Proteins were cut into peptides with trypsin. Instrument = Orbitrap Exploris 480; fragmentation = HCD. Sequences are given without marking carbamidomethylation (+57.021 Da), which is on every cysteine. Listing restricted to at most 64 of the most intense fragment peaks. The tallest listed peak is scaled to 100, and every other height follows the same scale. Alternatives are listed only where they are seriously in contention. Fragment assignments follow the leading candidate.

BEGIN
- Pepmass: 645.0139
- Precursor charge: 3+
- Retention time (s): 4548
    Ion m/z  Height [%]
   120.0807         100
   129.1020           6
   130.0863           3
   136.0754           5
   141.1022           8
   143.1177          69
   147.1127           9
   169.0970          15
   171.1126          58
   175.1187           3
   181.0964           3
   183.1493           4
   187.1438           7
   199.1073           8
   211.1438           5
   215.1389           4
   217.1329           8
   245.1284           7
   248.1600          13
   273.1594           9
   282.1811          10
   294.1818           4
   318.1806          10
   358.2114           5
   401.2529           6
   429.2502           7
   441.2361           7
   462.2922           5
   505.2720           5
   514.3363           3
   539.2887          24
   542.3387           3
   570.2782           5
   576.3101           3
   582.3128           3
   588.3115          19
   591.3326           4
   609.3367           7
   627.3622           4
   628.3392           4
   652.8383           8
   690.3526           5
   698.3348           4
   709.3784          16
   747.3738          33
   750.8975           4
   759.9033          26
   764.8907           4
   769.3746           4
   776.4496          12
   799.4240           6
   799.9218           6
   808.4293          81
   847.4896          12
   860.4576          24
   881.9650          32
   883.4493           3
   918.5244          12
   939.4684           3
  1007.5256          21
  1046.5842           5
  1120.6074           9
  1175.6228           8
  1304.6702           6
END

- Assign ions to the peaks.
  [(147.1127, "y1"), (248.1600, "y2"), (462.2922, "y4"), (591.3326, "y5"), (776.4496, "y7"), (847.4896, "y8"), (918.5244, "y9"), (1046.5842, "y10"), (1175.6228, "y11"), (588.3115, "y11^2+"), (1304.6702, "y12"), (652.8383, "y12^2+"), (709.3784, "y13^2+"), (759.9033, "y14^2+"), (808.4293, "y15^2+"), (539.2887, "y15^3+"), (881.9650, "y16^2+"), (171.1126, "b2"), (318.1806, "b3"), (129.1020, "y1-18"), (130.0863, "y1-17"), (750.8975, "y14-18^2+"), (799.4240, "y15-18^2+"), (799.9218, "y15-17^2+"), (143.1177, "a2"), (181.0964, "int. PT-18"), (187.1438, "int. TL-28"), (199.1073, "int. PT"), (215.1389, "int. TL"), (217.1329, "int. FP-28"), (245.1284, "int. FP"), (441.2361, "int. PTLE"), (570.2782, "int. PTLEE"), (698.3348, "int. PTLEEQ"), (120.0807, "immonium F")]

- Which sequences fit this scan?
  AVFPTLEEQAAGKETITK
P(correct): 99%
Alternatives: none
Probable second peptide in the scan: APLFLGNAGTATR/2 at m/z 644.85, with b2 169.0970, y1 175.1187, b3 282.1811, b4 429.2502, y5 505.2720, y6 576.3101, y7 690.3526, y8 747.3738, y9 860.4576, y10 1007.5256, y11 1120.6074